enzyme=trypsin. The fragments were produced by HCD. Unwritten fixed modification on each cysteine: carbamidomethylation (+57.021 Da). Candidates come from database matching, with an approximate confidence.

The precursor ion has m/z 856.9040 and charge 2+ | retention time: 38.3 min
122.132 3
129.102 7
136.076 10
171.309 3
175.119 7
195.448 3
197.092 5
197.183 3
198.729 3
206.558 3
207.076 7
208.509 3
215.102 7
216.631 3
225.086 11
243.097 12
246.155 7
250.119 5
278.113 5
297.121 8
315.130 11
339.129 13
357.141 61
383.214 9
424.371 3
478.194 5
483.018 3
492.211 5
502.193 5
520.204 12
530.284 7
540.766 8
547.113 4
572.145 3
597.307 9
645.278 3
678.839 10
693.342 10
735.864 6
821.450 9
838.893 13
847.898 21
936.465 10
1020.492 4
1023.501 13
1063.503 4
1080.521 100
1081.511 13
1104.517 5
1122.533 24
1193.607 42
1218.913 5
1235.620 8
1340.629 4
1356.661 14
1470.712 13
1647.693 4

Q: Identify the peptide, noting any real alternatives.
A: [Acetyl]-EANYIGSDKYFHAR (secure)

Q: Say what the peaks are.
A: {"y1": 175.119, "y2": 246.155, "y3": 383.214, "y4": 530.284, "y5": 693.342, "y6": 821.450, "y7": 936.465, "y8": 1023.501, "y9": 1080.521, "y9++": 540.766, "y10": 1193.607, "y10++": 597.307, "y11": 1356.661, "y11++": 678.839, "y12": 1470.712, "y12++": 735.864, "b2": 243.097, "b3": 357.141, "b4": 520.204, "y9-NH3": 1063.503, "b2-H2O": 225.086, "b3-H2O": 339.129, "b4-H2O": 502.193, "a2": 215.102, "a4": 492.211, "prec-H2O++": 847.898, "int. NY-CO": 250.119, "int. NY": 278.113, "imm(Y)": 136.076}

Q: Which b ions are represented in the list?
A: b2, b3 and b4.

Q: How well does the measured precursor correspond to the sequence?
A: That is an error of -1.2 ppm, since the calculated m/z is 856.9050.